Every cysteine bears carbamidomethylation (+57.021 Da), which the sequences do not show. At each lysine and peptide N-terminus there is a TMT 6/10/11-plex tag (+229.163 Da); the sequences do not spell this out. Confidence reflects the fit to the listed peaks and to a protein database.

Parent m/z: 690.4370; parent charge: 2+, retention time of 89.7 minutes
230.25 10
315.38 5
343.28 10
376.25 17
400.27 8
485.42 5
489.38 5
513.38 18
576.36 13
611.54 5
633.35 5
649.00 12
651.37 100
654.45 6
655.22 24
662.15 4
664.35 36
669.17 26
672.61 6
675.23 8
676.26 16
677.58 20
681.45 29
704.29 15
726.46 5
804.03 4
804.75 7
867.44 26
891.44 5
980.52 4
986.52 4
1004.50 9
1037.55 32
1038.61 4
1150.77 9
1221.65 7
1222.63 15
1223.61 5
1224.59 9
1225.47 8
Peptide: IGIYQSLK [99%]
Matched intensity: 41%
Bonds covered: 7 of 7
Source protein: Brain mitochondrial carrier protein 1 (Slc25a14, Q9Z2B2)
Residues: 122-129
Organism: Mus musculus
Observed mass: 1378.859 Da
Residues whose order the peaks leave open: none
Peak assignments:
315.38 a1
343.28 b1
376.25 y1
400.27 b2
485.42 a3
489.38 y2
513.38 b3
576.36 y3
676.26 b4
681.45 precursor-H2O(2+)
704.29 y4
867.44 y5
891.44 b6
980.52 y6
986.52 b7-H2O
1004.50 b7
1037.55 y7
1038.61 y7 isotope

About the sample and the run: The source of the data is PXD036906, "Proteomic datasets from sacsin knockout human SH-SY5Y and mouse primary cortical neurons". The sample was obtained from Mus musculus. The protein sample was treated with trypsin for digestion. Fragmentation technique: CID. Low-resolution MS/MS; allow 0.5 m/z on fragment masses.